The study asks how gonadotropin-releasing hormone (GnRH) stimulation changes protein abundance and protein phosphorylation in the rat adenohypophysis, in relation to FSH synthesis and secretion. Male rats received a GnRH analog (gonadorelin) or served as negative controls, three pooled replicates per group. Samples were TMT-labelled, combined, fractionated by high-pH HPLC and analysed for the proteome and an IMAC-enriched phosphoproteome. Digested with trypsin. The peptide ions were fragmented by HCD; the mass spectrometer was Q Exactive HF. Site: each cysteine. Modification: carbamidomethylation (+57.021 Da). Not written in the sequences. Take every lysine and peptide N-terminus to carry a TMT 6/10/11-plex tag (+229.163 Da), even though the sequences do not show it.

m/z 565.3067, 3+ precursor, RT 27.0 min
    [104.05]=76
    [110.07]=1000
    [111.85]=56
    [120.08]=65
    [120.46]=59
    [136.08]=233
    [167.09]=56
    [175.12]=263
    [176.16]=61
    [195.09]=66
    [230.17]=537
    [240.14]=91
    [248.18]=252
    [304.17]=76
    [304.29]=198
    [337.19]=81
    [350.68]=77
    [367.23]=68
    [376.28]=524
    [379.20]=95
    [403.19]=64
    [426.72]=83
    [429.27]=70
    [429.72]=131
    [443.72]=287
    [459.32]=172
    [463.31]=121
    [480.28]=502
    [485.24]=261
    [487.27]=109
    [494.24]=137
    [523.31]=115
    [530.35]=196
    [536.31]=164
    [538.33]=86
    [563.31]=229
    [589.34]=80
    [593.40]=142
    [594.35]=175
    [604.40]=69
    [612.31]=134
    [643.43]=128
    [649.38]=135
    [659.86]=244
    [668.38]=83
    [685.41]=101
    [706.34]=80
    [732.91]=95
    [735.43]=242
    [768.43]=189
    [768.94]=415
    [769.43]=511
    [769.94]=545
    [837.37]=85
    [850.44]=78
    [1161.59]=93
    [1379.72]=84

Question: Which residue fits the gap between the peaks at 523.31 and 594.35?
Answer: Subtraction gives 71.04, which matches the residue mass of alanine (A) (71.04).

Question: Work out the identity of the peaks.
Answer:
  104.05 imm(M)
  110.07 imm(H)
  120.08 imm(F)
  230.17 whole tag
  350.68 b4^2
  376.28 y1
  379.20 b5^2
  443.72 b6^2
  459.32 y2-CH4SO
  485.24 b7-H2O^2
  494.24 b7^2
  523.31 y2
  530.35 y3-CH4SO
  563.31 b3
  594.35 y3
  643.43 y4-CH4SO

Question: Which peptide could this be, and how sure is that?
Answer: FADHGETLAM[Oxidation]K, secure

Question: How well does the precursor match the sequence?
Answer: Error +4.2 ppm vs. calculated m/z 565.3043.